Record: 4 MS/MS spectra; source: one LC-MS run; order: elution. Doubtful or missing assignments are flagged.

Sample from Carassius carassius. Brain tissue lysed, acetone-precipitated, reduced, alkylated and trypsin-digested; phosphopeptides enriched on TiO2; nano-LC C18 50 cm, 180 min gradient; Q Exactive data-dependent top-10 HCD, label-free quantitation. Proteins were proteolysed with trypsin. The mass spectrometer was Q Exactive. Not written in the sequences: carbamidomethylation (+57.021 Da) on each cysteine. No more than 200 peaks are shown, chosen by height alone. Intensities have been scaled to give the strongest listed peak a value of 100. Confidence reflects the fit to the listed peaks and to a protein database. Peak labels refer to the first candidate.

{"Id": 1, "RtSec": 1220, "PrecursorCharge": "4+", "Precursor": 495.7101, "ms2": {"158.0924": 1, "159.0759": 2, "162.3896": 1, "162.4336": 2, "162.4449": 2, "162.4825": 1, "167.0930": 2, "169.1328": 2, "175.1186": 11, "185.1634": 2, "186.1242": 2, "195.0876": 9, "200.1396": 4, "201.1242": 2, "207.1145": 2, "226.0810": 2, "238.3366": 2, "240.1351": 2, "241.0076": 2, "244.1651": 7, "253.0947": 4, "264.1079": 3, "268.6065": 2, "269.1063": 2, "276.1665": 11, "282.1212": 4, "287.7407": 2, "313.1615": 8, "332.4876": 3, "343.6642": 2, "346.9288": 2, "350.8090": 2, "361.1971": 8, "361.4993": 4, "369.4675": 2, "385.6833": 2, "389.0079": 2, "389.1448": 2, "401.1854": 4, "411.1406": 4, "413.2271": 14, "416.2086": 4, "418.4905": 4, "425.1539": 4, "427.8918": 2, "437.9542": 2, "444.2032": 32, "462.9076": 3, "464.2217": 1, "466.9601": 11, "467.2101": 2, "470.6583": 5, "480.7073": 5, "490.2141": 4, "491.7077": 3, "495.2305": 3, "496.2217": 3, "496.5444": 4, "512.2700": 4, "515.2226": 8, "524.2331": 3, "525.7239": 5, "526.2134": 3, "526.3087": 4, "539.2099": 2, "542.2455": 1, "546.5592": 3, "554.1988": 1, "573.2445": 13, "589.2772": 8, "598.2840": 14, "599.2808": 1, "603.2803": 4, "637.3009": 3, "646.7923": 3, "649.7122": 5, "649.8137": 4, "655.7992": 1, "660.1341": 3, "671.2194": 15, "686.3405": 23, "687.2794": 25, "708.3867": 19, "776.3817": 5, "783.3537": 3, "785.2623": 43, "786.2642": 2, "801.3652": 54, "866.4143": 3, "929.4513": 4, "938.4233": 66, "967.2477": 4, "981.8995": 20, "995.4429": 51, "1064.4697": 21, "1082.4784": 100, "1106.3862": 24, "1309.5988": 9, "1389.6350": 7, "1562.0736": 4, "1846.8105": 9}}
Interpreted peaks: 158.0924 [y1-NH3], 167.0930 [internal GH-CO], 175.1186 [y1], 195.0876 [internal GH], 201.1242 [internal LS], 207.1145 [y3++], 253.0947 [internal HD], 264.1079 [internal SGH-H2O], 276.1665 [y2], 282.1212 [internal SGH], 313.1615 [b3-H3PO4], 332.4876 [y8+++], 361.4993 [y9+++], 389.1448 [internal DCL], 401.1854 [y6++], 411.1406 [b3], 413.2271 [y3], 444.2032 [b4-H3PO4], 526.3087 [y4], 573.2445 [b5-H3PO4], 589.2772 [y10-H2O++], 598.2840 [y10++], 646.7923 [y11-NH3++], 671.2194 [b5], 686.3405 [y5], 687.2794 [b6-H3PO4], 783.3537 [y6-H2O], 785.2623 [b6], 786.2642 [b6 isotope], 801.3652 [y6], 938.4233 [y7], 995.4429 [y8], 1064.4697 [y9-H2O], 1082.4784 [y9], 1309.5988 [y11]
Putative peptide: SRS(+79.97)MENLSGHDCLHTR (tentative) or S(+79.97)RSMENLSGHDCLHTR (tentative)

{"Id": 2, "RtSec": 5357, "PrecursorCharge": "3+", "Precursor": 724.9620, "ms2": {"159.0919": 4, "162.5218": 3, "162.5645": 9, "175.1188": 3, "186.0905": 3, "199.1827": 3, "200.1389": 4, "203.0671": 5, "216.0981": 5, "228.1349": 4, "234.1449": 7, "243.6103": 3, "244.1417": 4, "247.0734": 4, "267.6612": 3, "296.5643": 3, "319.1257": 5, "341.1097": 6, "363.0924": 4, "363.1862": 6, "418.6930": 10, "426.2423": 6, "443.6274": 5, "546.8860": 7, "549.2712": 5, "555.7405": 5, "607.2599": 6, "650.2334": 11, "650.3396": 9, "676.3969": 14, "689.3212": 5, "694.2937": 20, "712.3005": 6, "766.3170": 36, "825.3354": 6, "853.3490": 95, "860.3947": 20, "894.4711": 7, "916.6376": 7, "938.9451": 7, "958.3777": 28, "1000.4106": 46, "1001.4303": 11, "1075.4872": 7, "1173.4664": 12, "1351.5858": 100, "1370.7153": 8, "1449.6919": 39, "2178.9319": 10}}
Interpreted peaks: 159.0919 [Imm-W], 203.0671 [internal DS], 216.0981 [internal SQ], 234.1449 [y2], 244.1417 [b2], 247.0734 [internal MD], 363.1862 [y3], 426.2423 [b4-H3PO4], 549.2712 [y4], 555.7405 [y9-H2O++], 607.2599 [b5-H2O], 694.2937 [b6-H2O], 712.3005 [b6], 766.3170 [y6], 825.3354 [y14++], 853.3490 [y7], 860.3947 [b8-H3PO4], 958.3777 [b8], 1000.4106 [y8], 1075.4872 [b10-H3PO4], 1173.4664 [b10]
Putative peptide: RSS(+79.97)LTSMDSQFSGCWESK (fairly confident) or RS(+79.97)SLTSMDSQFSGCWESK (doubtful)
Theoretical neutral mass: 2171.8653 Da

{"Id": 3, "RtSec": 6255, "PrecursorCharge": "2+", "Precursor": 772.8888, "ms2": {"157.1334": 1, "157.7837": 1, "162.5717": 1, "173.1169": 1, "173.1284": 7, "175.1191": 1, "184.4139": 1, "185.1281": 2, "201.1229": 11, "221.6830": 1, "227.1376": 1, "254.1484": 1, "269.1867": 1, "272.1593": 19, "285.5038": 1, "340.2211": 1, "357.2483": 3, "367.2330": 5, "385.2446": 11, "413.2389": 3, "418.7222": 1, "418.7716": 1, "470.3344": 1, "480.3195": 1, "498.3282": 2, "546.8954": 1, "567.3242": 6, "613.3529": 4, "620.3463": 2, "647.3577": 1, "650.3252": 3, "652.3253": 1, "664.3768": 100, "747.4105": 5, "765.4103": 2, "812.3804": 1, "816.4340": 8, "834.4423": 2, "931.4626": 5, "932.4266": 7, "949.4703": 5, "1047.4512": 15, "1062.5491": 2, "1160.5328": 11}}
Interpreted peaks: 157.1334 [internal LA-CO], 173.1284 [a2], 175.1191 [y1], 185.1281 [internal LA], 201.1229 [b2], 254.1484 [b3-H2O], 272.1593 [b3], 357.2483 [a4], 367.2330 [b4-H2O], 385.2446 [b4], 413.2389 [internal ALLD], 470.3344 [a5], 480.3195 [b5-H2O], 498.3282 [b5], 567.3242 [y5], 613.3529 [b6], 664.3768 [y6], 747.4105 [y7-H3PO4], 834.4423 [y8-H3PO4], 932.4266 [y8], 949.4703 [y9-H3PO4], 1047.4512 [y9], 1062.5491 [y10-H3PO4], 1160.5328 [y10]
Putative peptide: SLALLDST(+79.97)PPPTPR (fairly confident) or SLALLDS(+79.97)TPPPTPR (doubtful)
Theoretical neutral mass: 1543.7647 Da

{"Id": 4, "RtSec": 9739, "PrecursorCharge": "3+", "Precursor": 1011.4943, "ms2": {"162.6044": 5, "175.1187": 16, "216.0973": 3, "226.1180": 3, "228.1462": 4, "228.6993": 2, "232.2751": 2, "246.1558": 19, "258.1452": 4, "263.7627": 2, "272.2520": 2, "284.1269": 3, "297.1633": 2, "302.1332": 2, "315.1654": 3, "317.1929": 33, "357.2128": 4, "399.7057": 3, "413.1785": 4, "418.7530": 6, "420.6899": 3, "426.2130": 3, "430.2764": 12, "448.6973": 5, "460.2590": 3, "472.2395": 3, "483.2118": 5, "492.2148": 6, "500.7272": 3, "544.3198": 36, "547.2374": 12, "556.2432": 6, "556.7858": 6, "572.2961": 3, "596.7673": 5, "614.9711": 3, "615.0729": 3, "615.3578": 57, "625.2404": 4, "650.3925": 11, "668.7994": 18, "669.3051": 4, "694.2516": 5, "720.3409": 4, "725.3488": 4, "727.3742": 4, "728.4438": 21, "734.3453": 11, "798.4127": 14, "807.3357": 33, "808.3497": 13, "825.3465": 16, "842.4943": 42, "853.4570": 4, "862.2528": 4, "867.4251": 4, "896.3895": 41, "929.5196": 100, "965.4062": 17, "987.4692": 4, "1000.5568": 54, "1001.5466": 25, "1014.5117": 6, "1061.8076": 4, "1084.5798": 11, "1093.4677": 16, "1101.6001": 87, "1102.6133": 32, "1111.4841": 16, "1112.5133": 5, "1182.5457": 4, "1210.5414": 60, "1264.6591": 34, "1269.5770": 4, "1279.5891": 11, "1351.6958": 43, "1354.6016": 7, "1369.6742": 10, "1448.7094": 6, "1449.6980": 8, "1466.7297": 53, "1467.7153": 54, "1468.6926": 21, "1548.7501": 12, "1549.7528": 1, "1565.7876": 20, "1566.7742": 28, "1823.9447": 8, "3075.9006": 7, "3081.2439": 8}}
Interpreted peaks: 175.1187 [y1], 216.0973 [internal SQ], 228.1462 [b2], 246.1558 [y2], 258.1452 [internal SGL], 297.1633 [b3-H3PO4], 302.1332 [internal VDS], 315.1654 [internal SQV], 317.1929 [y3], 357.2128 [internal VSGL], 399.7057 [b8-H3PO4++], 413.1785 [b7++], 426.2130 [b4-H3PO4], 430.2764 [y4], 448.6973 [b8++], 483.2118 [b9-H2O++], 492.2148 [b9++], 544.3198 [y5], 547.2374 [b10-H2O++], 556.2432 [b10++], 556.7858 [b11-H3PO4++], 596.7673 [b11-H2O++], 615.3578 [y6], 625.2404 [b5], 668.7994 [b13-H2O++], 669.3051 [b13-H2O++ isotope], 694.2516 [b6-H2O], 725.3488 [b14-H2O++], 727.3742 [b7-H3PO4], 728.4438 [y7], 734.3453 [b14++], 798.4127 [b8-H3PO4], 807.3357 [b7-H2O], 825.3465 [b7], 842.4943 [y8], 896.3895 [b8], 929.5196 [y9], 965.4062 [b9-H2O], 1000.5568 [y10], 1084.5798 [y11-NH3], 1093.4677 [b10-H2O], 1101.6001 [y11], 1111.4841 [b10], 1182.5457 [a11], 1210.5414 [b11], 1264.6591 [y12], 1351.6958 [y13], 1354.6016 [b13], 1448.7094 [y14-H2O], 1466.7297 [y14], 1548.7501 [b15-H2O], 1549.7528 [b15-H2O isotope], 1565.7876 [y15], 1566.7742 [b15]
Putative peptide: RAS(+79.97)ETSIASQVSGLVDSYTASNIANIAAR (fairly confident) or RASET(+79.97)SIASQVSGLVDSYTASNIANIAAR (doubtful)
Theoretical neutral mass: 3031.4612 Da